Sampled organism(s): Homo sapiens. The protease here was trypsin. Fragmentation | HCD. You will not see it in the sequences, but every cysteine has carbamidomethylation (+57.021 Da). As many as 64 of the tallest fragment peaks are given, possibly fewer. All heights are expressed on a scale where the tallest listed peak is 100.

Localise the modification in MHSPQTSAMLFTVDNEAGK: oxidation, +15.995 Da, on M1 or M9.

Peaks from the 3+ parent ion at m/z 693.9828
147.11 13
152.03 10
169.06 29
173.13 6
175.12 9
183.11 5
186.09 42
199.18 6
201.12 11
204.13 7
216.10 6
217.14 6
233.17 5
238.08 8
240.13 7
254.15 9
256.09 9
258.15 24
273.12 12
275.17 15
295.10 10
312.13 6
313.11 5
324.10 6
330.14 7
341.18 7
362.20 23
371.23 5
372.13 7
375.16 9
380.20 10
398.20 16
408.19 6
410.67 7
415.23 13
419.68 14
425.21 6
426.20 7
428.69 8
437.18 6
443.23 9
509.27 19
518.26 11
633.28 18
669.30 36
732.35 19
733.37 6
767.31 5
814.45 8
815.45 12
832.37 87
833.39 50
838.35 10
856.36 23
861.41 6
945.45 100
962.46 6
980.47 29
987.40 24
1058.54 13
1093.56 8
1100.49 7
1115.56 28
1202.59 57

Looking at b3 at 372.13, b8++ at 428.69 and b8 at 856.36, the match is with M1, not with M9. With the modification at M1, the peptide reads M(+15.99)HSPQTSAMLFTVDNEAGK.

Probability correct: 0.90
Peak annotations: y9 at 980.47, y3-NH3 at 258.15, b9 at 987.40, b8 at 856.36, y7 at 732.35, y6 at 633.28, y3 at 275.17, b8-H2O++ at 419.68, y1 at 147.11, y5 at 518.26, b8-H2O at 838.35, y10 at 1093.56, b8++ at 428.69, b10 at 1100.49, b3 at 372.13, y2 at 204.13, y9-H2O at 962.46, b7-H2O at 767.31
Looks chimeric with: GQSGIIYCFSQK [z=2] - b2 at 186.09, b3 at 273.12, b4 at 330.14, y3 at 362.20, b5 at 443.23, y4 at 509.27, y5 at 669.30, y6 at 832.37, y7 at 945.45, y8 at 1058.54, y9 at 1115.56, y10 at 1202.59